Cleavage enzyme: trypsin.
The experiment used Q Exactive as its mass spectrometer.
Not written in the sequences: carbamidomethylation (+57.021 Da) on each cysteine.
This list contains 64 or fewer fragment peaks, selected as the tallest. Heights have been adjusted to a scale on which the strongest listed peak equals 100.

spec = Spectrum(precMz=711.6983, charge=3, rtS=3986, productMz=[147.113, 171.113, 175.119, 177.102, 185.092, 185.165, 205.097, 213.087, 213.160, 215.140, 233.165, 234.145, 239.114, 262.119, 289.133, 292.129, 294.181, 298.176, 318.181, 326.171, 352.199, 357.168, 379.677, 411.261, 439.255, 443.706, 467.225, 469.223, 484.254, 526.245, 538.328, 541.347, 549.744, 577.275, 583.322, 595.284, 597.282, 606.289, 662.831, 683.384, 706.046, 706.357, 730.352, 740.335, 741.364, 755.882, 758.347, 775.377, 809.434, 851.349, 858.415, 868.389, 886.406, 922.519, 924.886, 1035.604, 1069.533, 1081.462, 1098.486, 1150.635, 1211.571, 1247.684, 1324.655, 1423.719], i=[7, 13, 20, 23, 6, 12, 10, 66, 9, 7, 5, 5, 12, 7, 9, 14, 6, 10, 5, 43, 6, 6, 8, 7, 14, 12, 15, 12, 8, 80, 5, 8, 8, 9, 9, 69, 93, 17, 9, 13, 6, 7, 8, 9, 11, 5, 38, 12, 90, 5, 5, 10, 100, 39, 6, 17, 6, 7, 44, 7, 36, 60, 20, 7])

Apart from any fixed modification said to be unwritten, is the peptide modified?
No modification to report.

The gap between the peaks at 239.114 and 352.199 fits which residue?
Difference 113.085, in line with leucine or isoleucine (L/I) (residue mass 113.084).

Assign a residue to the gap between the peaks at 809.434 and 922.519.
The residue matching the gap of 113.085 is leucine or isoleucine (L/I), residue mass 113.084.

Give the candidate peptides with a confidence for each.
HTIDQYQPDLLVLAGYMR
P(correct): 99%

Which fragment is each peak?
y1: 175.119
int PD-CO: 185.092
int LV-CO: 185.165
int PD: 213.087
int LV: 213.160
int TI: 215.140
b2: 239.114
y2-NH3: 289.133
int QY: 292.129
int PDL: 326.171
b3: 352.199
b6++: 379.677
int PDLL: 439.255
b7++: 443.706
b4: 467.225
y3: 469.223
y4: 526.245
int PDLLV: 538.328
b9++: 549.744
b5-H2O: 577.275
b5: 595.284
y5: 597.282
b10++: 606.289
b11++: 662.831
a6: 730.352
b6-H2O: 740.335
b6: 758.347
y7: 809.434
a7: 858.415
b7-H2O: 868.389
b7: 886.406
y8: 922.519
y9: 1035.604
b9-NH3: 1081.462
b9: 1098.486
y10: 1150.635
b10: 1211.571
y11: 1247.684
b11: 1324.655
b12: 1423.719

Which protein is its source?
Phosphoribosylglycinamide formyltransferase (purN, A0A6L9JIR8), residues 74 to 91.

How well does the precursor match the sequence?
That is an error of +0.3 ppm, since the calculated m/z is 711.6981.

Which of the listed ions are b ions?
b2, b3, b4, b5, b6, b7, b9, b10, b11 and b12.